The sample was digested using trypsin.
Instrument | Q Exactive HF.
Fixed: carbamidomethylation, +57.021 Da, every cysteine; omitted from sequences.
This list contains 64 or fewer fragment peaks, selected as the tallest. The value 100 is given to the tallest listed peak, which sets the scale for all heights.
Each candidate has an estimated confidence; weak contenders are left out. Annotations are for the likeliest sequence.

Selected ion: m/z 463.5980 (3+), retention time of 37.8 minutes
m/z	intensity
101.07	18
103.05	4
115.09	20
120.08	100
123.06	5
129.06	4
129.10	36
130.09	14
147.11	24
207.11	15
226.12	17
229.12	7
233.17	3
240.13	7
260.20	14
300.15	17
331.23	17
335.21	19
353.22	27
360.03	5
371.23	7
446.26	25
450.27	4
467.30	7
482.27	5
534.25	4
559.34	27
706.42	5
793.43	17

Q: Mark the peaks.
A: 120.08 is F immonium, 129.10 is y1-H2O+, 559.34 is y5+, 353.22 is b3-H2O+, 446.26 is y4+, 147.11 is y1+, 101.07 is Q immonium, 226.12 is internal PQ, 331.23 is y3+, 300.15 is internal LDA, 793.43 is y7+, 260.20 is y2+, 130.09 is y1-NH3+, 371.23 is b3+, 229.12 is internal LD, 240.13 is b2-H2O+, 467.30 is internal KLPQ, 706.42 is y6+, 450.27 is b4-H2O+

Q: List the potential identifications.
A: EKLPQSFLDALK [almost certain]

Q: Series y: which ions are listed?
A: y1, y2, y3, y4, y5, y6 and y7.